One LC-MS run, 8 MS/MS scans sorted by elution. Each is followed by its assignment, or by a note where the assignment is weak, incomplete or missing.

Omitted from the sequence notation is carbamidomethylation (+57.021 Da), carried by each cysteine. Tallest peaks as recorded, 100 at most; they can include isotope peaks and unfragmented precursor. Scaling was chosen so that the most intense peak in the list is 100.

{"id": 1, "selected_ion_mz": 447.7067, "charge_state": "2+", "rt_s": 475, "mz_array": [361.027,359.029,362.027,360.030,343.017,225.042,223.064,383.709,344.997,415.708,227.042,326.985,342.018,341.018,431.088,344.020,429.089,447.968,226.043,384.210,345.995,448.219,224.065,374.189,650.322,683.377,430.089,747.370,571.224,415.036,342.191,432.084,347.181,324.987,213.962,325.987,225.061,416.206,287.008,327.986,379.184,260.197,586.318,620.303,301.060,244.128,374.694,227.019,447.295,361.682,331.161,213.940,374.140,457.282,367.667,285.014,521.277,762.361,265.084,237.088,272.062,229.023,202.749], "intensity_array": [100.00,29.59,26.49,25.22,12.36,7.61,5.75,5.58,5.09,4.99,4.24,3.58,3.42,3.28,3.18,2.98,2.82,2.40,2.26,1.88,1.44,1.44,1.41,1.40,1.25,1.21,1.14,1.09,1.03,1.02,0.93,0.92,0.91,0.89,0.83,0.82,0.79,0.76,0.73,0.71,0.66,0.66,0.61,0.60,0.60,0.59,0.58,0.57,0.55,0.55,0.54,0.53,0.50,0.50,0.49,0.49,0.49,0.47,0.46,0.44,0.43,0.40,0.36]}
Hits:
* M[Oxidation]PEM[Oxidation]NIK: weak
Fragment assignments: y2 260.197, y4 521.277, y5 650.322, y6 747.370, y6++ 374.189, b3 374.140, y5-CH4SO 586.318, y6-CH4SO 683.377, y6-CH4SO++ 342.191, parent-CH4SO++ 415.708, y6++ iso1 374.694, parent-CH4SO++ iso1 416.206

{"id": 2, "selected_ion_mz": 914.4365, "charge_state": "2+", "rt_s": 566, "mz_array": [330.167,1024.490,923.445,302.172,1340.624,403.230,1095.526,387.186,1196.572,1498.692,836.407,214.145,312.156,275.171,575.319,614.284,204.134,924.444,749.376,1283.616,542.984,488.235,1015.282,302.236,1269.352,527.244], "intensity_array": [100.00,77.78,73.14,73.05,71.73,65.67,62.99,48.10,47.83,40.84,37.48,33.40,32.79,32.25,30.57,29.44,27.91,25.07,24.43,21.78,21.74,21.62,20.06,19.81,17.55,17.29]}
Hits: no peptide assigned

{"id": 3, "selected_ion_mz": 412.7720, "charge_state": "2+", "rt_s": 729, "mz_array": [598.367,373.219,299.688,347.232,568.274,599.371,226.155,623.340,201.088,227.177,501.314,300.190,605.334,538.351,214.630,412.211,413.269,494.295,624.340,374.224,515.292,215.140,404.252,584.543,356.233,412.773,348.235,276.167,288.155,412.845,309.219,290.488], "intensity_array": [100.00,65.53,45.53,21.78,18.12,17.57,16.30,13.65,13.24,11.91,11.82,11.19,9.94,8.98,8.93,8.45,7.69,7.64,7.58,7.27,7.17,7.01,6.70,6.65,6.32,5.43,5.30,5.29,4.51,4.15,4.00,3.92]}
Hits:
* ILPKPTR: strong
PTMs: none | Protein match: Small ribosomal subunit protein eS7 (RPS7, P62081) | Location: 100-106 | Protein's organism: Homo sapiens
Fragment assignments: y2 276.167, y3 373.219, y4 501.314, y5 598.367, y5++ 299.688, y6++ 356.233, b2 227.177, parent++ 412.773, PK internal 226.155, y5++ iso1 300.190, y3 iso1 374.224, y5 iso1 599.371

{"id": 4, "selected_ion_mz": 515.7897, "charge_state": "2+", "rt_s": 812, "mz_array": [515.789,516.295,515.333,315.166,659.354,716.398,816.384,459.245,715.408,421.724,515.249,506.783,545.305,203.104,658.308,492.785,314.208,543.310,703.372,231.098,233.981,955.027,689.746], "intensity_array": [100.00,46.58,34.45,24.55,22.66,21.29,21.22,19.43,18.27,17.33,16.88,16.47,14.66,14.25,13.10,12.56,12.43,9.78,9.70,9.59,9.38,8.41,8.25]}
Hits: not identified

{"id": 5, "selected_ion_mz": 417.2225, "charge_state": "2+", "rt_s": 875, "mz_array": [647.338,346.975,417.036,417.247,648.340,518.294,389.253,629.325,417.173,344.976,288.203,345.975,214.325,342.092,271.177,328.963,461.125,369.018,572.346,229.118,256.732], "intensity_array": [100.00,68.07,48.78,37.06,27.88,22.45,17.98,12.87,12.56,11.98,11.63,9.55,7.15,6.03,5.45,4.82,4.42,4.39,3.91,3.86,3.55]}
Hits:
* SVEETLR: strong
PTMs: none
Fragment assignments: y2 288.203, y3 389.253, y4 518.294, y5 647.338, y2-NH3 271.177, y5-H2O 629.325, VE internal 229.118, y5 iso1 648.340

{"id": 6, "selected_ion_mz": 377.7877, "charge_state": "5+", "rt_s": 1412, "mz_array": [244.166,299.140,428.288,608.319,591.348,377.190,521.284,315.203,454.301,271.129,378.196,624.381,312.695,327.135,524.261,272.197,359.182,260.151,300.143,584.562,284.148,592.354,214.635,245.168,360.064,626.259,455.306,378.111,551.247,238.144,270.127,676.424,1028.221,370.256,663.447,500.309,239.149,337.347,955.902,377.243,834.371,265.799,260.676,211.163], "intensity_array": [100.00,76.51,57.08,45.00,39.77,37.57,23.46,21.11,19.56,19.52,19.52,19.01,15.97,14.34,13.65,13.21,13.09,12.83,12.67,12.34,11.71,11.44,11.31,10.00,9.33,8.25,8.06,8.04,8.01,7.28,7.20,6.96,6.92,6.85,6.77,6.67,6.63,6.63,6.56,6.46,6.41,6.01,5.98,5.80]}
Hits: no peptide assigned

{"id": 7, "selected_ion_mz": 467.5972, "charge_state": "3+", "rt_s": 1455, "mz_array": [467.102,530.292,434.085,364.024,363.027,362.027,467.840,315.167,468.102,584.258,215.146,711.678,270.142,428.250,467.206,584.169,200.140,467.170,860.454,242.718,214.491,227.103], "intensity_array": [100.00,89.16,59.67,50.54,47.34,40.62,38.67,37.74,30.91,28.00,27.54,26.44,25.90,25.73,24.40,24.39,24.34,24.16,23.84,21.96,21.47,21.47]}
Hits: none found

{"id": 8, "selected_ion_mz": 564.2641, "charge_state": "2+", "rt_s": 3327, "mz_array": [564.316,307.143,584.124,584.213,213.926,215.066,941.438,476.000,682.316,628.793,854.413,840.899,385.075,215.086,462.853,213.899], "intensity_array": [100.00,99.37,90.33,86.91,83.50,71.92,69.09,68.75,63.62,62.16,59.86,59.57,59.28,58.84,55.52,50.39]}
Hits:
* WSTAVEFCK: strong
PTMs: only the fixed ones | Protein match: Complement decay-accelerating factor (CD55, P08174) | Location: 151-159 | Protein's organism: Homo sapiens
Fragment assignments: y2 307.143, y5 682.316, y7 854.413, y8 941.438

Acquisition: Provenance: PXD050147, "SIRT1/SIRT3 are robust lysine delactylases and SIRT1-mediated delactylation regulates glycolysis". The analysed material came from Homo sapiens. Protease used: trypsin. Fragment spectra were generated by HCD and measured on Q Exactive HF.